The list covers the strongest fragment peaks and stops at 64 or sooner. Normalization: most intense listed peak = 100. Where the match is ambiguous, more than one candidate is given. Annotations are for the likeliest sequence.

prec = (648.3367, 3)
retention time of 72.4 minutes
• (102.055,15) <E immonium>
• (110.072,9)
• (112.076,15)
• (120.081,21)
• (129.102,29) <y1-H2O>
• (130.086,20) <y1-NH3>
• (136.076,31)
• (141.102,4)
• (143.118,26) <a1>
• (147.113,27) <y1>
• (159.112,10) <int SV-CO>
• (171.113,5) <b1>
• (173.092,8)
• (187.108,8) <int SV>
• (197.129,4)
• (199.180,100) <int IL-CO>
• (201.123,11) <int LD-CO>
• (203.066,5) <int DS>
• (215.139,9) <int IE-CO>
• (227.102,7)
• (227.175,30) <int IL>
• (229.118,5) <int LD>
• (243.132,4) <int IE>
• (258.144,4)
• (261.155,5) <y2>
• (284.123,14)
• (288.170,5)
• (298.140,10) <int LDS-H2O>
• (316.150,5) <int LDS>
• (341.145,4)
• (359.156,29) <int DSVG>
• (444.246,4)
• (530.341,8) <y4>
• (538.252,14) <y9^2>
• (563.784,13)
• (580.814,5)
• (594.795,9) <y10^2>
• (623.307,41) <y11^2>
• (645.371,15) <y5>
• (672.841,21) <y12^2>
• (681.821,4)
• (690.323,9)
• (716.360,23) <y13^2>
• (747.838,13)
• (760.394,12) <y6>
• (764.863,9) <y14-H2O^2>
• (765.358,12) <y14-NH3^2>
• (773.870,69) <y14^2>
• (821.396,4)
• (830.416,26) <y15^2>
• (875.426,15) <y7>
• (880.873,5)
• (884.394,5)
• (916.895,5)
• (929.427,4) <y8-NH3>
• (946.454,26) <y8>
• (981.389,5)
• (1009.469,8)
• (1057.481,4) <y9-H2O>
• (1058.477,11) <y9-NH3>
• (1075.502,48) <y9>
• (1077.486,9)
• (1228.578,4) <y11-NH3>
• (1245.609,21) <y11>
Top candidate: [Acetyl]-KILDSVGIEADDDRLNK
Assignment confidence: 85%
Precursor mass error: -6.4 ppm; Protein: Large ribosomal subunit protein P2 (RPLP2, P05387); Residues: 25-41; Protein's organism: Homo sapiens; Residues whose order the peaks leave open: R14-L15

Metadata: The sample was obtained from Homo sapiens. Sample details: method: Q Exactive, LC-MS/MS. Cleavage enzyme: trypsin. Fragmentation mode: HCD.